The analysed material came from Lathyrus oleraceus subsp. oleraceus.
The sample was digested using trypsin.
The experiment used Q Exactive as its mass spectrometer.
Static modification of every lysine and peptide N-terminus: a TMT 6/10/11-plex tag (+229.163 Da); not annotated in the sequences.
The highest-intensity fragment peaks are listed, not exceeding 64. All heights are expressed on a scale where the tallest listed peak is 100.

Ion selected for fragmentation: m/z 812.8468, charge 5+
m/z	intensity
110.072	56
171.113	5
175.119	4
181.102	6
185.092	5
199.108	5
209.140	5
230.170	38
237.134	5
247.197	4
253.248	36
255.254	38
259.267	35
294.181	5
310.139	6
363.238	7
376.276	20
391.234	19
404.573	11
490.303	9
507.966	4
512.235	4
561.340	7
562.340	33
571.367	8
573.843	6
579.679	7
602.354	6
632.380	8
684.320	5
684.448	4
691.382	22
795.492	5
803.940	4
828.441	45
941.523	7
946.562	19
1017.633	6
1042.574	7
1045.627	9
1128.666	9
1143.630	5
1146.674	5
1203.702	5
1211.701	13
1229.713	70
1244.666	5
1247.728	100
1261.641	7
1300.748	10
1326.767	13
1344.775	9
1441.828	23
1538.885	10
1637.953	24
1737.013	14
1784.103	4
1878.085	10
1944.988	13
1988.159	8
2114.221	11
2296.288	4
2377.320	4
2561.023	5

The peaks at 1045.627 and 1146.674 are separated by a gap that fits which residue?
That is a gap of 101.047, so it matches threonine (T) (residue mass 101.048).

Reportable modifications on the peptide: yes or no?
None to report.

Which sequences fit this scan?
KTEEVTTPPPVVAAHVPTETTATTTTIHEGEK [0.99]

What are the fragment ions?
110.072	immonium H
171.113	VA internal
199.108	TP internal
209.140	HV-CO internal
230.170	whole tag
237.134	HV internal
294.181	PPV internal
376.276	y1
391.234	PPPV internal
490.303	PPPVV internal
561.340	PPPVVA internal
562.340	y3
573.843	b6²⁺
691.382	y4
828.441	y5
941.523	y6
946.562	b4
1017.633	a5
1042.574	y7
1045.627	b5
1128.666	b6-H2O
1143.630	y8
1146.674	b6
1229.713	b7-H2O
1244.666	y9
1247.728	b7
1326.767	b8-H2O
1344.775	b8
1441.828	b9
1538.885	b10
1637.953	b11
1737.013	b12
2296.288	b18-NH3

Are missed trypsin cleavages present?
1 missed: after K1.

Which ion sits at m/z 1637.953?
Identity of m/z 1637.953: b11 - the first 11 residues (KTEEVTTPPPV), charge 1+.

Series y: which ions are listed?
y1, y3, y4, y5, y6, y7, y8 and y9.